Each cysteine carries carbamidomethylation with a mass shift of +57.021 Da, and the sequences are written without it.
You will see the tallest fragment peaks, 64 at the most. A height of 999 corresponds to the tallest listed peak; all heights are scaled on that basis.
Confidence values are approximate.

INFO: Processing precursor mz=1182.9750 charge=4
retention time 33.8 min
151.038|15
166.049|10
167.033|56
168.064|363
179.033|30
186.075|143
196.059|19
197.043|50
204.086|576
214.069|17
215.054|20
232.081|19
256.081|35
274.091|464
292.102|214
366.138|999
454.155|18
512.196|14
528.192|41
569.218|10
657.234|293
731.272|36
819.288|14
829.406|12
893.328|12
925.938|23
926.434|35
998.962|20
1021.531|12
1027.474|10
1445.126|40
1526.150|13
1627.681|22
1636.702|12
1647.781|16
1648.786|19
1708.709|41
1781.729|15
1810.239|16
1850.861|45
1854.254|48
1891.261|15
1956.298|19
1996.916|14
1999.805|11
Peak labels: -
Likeliest peptide: not identified
Neutral mass: 4727.871 Da

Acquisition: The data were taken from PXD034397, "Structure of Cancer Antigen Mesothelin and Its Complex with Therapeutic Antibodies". The specimen is from Homo sapiens. Sample conditions: material: patient ascites, purified mesothelin; extract: affinity purified, trypsin digest. For digestion, trypsin was used. Acquisition instrument: Orbitrap Fusion.